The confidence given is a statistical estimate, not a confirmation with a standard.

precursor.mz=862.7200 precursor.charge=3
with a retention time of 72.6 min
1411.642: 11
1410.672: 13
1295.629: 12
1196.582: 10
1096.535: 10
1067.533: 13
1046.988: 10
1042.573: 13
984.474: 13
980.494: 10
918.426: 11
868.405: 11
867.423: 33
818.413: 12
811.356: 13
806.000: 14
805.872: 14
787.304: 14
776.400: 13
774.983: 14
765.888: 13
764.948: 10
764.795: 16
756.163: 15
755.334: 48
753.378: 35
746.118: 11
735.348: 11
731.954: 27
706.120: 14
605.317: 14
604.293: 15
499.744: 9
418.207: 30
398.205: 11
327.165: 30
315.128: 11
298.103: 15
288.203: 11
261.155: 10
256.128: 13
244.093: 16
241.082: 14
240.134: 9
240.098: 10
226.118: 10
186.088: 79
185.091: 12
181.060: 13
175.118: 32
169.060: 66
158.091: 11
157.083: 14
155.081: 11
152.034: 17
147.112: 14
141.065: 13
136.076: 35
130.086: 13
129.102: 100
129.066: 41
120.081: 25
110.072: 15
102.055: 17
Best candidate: GQESSSDQEQVDVESIDFSKENK selected as M+1
Certainty: 80%
Other possibilities: something else (20%)
Neutral mass: 2585.138 Da (M+1 peak)
Ions assigned:
1411.642: 11 "?"
1410.672: 13 "y12"
1295.629: 12 "y11"
1196.582: 10 "y10"
1096.535: 10 "?"
1067.533: 13 "y9"
1046.988: 10 "?"
1042.573: 13 "?"
984.474: 13 "?"
980.494: 10 "y8"
918.426: 11 "?"
868.405: 11 "?"
867.423: 33 "y7"
818.413: 12 "?"
811.356: 13 "?"
806.000: 14 "?"
805.872: 14 "?"
787.304: 14 "?"
776.400: 13 "?"
774.983: 14 "?"
765.888: 13 "?"
764.948: 10 "?"
764.795: 16 "?"
756.163: 15 "?"
755.334: 48 "?"
753.378: 35 "?"
746.118: 11 "?"
735.348: 11 "?"
731.954: 27 "?"
706.120: 14 "?"
605.317: 14 "y5"
604.293: 15 "?"
499.744: 9 "?"
418.207: 30 "?"
398.205: 11 "?"
327.165: 30 "?"
315.128: 11 "b3"
298.103: 15 "b3-NH3"
288.203: 11 "?"
261.155: 10 "y2"
256.128: 13 "?"
244.093: 16 "?"
241.082: 14 "?"
240.134: 9 "?"
240.098: 10 "?"
226.118: 10 "?"
186.088: 79 "b2"
185.091: 12 "?"
181.060: 13 "?"
175.118: 32 "?"
169.060: 66 "b2-NH3"
158.091: 11 "a2"
157.083: 14 "?"
155.081: 11 "?"
152.034: 17 "?"
147.112: 14 "y1"
141.065: 13 "?"
136.076: 35 "?"
130.086: 13 "y1-NH3"
129.102: 100 "y1-H2O"
129.066: 41 "?"
120.081: 25 "immonium F"
110.072: 15 "?"
102.055: 17 "immonium E"

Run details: The sample was taken from Homo sapiens. Sample details: material: peripheral blood mononuclear cells; treatment: inflammatory stimulation plus dexamethasone; extract: nuclear proteins; method: Q Exactive LC-MS/MS. Digested with trypsin. MS2 fragmentation method: HCD.